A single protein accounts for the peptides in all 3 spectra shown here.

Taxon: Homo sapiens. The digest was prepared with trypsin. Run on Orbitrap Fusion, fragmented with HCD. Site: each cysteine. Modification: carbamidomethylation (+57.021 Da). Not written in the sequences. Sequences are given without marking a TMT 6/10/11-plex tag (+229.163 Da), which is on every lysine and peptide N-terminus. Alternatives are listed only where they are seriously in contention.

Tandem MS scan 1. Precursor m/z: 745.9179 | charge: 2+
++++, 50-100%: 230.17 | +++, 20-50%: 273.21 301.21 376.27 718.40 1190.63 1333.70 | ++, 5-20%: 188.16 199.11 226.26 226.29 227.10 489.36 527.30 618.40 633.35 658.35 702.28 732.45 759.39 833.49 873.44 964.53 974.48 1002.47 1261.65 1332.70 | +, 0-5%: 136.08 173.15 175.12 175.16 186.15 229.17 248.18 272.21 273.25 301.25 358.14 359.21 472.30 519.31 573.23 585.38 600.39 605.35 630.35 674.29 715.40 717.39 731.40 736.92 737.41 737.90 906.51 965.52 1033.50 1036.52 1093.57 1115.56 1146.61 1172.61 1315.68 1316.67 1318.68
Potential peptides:
#1 APEMTNELK, near certain, 99%
Peak identities:
199.11	internal PE-CO
227.10	internal PE
230.17	intact tag
273.21	a1
301.21	b1
358.14	internal PEM
376.27	y1
489.36	y2
527.30	b3
573.23	internal PEMTN
600.39	y3-H2O
618.40	y3
630.35	a4
658.35	b4
702.28	internal PEMTNE
731.40	a5
732.45	y4
737.41	parent-NH3 2+
759.39	b5
833.49	y5
873.44	b6
964.53	y6
974.48	a7
1002.47	b7
1093.57	y7
1115.56	b8
1172.61	y8-H2O
1190.63	y8

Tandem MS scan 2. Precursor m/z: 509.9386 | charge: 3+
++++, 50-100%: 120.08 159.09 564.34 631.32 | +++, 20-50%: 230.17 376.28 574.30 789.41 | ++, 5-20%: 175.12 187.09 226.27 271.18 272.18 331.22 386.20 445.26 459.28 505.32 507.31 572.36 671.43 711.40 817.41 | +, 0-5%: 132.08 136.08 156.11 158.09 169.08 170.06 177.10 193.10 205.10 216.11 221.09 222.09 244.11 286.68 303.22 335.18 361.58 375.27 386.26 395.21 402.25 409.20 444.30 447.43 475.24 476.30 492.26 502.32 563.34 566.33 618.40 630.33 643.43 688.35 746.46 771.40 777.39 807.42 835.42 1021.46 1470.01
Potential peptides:
#1 TAGDGWFGMK, near certain, 99%
Peak identities:
120.08	F immonium
159.09	W immonium
177.10	internal FG-CO
205.10	internal FG
230.17	intact tag
303.22	a1
331.22	b1
376.28	y1
402.25	b2
459.28	b3
507.31	y2
564.34	y3
574.30	b4
631.32	b5
711.40	y4
789.41	a6
817.41	b6

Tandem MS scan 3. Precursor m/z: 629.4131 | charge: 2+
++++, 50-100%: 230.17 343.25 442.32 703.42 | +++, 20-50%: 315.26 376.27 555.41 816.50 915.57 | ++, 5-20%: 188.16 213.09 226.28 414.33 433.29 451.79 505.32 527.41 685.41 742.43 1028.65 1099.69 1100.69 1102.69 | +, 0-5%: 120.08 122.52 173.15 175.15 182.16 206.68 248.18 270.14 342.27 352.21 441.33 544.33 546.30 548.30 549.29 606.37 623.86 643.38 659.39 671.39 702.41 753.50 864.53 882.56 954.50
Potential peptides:
#1 IVLPTEK, near certain, 99%
Peak identities:
230.17	intact tag
315.26	a1
343.25	b1
352.21	y4 2+
376.27	y1
414.33	a2
442.32	b2
505.32	y2
527.41	a3
555.41	b3
606.37	y3
685.41	y4-H2O
703.42	y4
753.50	b5
816.50	y5
864.53	b6-H2O
882.56	b6
915.57	y6

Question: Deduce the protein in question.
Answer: Deoxynucleotidyltransferase terminal-interacting protein 2 (DNTTIP2, Q5QJE6).

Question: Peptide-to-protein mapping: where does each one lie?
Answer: IVLPTEK (153-159), TAGDGWFGMK (640-649), APEMTNELK (650-658).

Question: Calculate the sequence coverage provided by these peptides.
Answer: 26 out of 756 residues (3%).